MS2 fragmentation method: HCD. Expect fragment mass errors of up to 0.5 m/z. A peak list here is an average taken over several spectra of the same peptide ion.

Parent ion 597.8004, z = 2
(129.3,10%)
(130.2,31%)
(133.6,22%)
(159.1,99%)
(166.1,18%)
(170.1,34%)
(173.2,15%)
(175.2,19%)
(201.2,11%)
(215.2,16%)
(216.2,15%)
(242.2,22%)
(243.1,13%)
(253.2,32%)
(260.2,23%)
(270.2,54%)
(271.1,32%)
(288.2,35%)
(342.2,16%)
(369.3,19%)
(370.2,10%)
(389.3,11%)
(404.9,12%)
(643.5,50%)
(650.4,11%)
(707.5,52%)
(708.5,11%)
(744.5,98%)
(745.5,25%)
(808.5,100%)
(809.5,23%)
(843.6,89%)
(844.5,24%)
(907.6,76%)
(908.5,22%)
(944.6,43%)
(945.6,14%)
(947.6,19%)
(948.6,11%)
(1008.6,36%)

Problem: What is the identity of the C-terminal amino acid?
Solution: The residue is arginine (R).

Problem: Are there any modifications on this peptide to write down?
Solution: Yes (oxidation on M7).

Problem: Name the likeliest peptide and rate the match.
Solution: WTVTGNM(ox)TLR
Match confidence: 0.99

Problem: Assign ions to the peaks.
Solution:
| m/z | ion |
|---|---|
| 175.2 | y1 |
| 260.2 | a2 |
| 270.2 | b2-18 or y2-18 |
| 288.2 | b2 or y2 |
| 369.3 | b3-18 |
| 389.3 | y3 |
| 404.9 | y7^2+ |
| 650.4 | y5 |
| 707.5 | y6 |
| 708.5 | y6 M+1 |
| 808.5 | y7 |
| 809.5 | y7 M+1 |
| 907.6 | y8 |
| 908.5 | y8 M+1 |
| 1008.6 | y9 |